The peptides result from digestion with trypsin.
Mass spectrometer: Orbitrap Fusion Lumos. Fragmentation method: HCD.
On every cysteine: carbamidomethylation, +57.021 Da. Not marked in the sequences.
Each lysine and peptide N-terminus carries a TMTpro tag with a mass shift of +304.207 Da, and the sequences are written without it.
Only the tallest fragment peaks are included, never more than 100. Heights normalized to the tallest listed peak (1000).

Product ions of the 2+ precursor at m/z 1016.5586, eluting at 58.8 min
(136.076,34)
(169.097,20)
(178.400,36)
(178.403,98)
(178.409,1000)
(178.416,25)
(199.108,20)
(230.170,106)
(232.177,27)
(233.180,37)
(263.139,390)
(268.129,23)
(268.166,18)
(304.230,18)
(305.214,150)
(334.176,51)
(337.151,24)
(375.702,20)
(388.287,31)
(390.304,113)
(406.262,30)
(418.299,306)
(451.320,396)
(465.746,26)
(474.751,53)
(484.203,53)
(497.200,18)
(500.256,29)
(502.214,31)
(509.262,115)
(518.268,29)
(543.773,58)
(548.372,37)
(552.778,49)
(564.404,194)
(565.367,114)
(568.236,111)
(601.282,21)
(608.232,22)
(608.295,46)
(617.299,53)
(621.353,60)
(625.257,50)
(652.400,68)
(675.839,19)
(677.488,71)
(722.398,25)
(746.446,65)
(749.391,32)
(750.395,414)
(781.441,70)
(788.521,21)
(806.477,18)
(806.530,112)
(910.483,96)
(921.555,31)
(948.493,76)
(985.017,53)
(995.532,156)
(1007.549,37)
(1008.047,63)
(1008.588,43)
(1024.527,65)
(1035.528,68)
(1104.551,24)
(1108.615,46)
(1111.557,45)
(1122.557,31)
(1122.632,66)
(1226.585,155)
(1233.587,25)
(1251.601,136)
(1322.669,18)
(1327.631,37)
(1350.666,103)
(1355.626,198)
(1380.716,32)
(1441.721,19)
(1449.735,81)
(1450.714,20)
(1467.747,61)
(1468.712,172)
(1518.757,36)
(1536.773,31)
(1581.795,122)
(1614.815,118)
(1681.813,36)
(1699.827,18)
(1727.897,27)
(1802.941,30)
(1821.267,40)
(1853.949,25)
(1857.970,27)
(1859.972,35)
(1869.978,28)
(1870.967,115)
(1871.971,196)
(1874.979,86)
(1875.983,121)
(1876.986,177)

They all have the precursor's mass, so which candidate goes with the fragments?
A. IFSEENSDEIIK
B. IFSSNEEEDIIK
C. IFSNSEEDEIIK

Option A.

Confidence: 99%
Annotation: [(305.214, "whole tag"), (390.304, "a1+"), (418.299, "b1+"), (451.320, "y1+"), (564.404, "y2+"), (565.367, "b2+"), (652.400, "b3+"), (677.488, "y3+"), (781.441, "b4+"), (788.521, "y4-H2O+"), (806.530, "y4+"), (910.483, "b5+"), (921.555, "y5+"), (1007.549, "prec-H2O++"), (1008.047, "prec-NH3++"), (1008.588, "y6+"), (1024.527, "b6+"), (1111.557, "b7+"), (1122.632, "y7+"), (1226.585, "b8+"), (1327.631, "a9+"), (1355.626, "b9+"), (1380.716, "y9+"), (1449.735, "y10-H2O+"), (1450.714, "b10-H2O+"), (1467.747, "y10+"), (1468.712, "b10+"), (1581.795, "b11+"), (1614.815, "y11+")]